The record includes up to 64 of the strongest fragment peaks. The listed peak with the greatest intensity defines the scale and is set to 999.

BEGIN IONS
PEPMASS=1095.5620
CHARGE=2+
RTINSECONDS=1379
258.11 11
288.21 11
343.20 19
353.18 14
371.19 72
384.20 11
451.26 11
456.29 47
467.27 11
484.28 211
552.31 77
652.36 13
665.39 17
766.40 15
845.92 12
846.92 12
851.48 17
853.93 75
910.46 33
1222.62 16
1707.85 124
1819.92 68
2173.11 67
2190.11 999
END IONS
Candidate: EGAILPANTTENQWLTYIR 99%
PTMs: none | Calculated monoisotopic mass: 2189.1117 Da | Bonds covered: 11 of 18 | Order taken from the database: E1-A3, P6-A7, E11-Q13, I18-R19
Ions assigned: 288.21 y2, 451.26 y3, 552.31 y4, 665.39 y5, 851.48 y6, 1222.62 y9, 853.93 y14(2+), 1819.92 y15, 910.46 y15(2+), 258.11 b3, 371.19 b4, 484.28 b5, 652.36 b7, 766.40 b8, 353.18 b4-H2O, 2190.11 precursor

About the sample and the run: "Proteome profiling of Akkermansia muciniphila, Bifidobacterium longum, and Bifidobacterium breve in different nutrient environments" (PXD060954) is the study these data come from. Sampled organism(s): Akkermansia muciniphila ATCC BAA-835. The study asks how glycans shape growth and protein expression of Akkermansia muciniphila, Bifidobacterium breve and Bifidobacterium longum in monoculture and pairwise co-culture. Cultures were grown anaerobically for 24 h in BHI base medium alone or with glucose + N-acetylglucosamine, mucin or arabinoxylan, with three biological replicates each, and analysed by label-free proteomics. Experimental condition: strain: ATCC BAA-835; treatment: monoculture; medium: BHI base medium; material: cell pellet; time: 24 h. Digestion protease: trypsin. What were the spectra measured on? timsTOF Pro.